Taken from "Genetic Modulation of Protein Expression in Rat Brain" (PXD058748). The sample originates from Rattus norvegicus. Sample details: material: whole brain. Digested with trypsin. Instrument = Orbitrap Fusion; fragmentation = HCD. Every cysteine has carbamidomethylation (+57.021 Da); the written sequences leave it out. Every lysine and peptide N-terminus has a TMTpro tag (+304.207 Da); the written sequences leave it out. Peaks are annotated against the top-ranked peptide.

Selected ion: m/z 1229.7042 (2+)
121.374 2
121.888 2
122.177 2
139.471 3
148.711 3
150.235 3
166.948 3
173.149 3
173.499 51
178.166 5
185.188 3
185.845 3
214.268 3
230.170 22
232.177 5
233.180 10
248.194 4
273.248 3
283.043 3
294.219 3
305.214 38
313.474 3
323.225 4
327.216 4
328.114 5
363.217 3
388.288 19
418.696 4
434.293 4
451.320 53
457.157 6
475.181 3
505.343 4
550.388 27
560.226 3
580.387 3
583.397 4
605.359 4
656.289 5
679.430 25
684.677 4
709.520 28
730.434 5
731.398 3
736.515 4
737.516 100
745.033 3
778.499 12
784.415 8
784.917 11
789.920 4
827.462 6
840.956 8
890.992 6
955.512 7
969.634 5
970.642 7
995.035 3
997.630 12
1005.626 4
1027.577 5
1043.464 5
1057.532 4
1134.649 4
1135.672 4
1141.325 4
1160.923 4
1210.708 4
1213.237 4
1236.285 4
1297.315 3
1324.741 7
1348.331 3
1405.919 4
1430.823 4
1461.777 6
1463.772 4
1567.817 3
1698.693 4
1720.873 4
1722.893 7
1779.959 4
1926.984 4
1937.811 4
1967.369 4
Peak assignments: y1 +K (451.320) | y2 +V (550.388) | y3 +E (679.430) | y4 +V (778.499) | y6 +NL (1005.626) | y10 (1461.777) | b1 +K (737.516) | b3 +PY (997.630) | b6 +PDD (1324.741) | b8 +EN (1567.817) | b8++ (784.415) | b9++ +L (840.956) | y1-NH3 (434.293) | a1 (709.520) | a3 (969.634) | int(PDD) (328.114) | int(PDDE) (457.157) | cleaved tag (305.214) | b8++ isotope (784.917)
Shortlist:
1. KPYPDDENLVEVK, 99%
Mods: only the fixed ones
Chemical formula: C93[13C]21H183N19[15N]6O33
Calculated mass: 2457.3937 Da
Explained intensity: 51%
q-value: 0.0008
Protein: Aminopeptidase (Npepps, F1M9V7)
Species: Rattus norvegicus
Observed mass: 2457.394 Da
Order not fixed by the main ion series: P2-Y3, P4-D6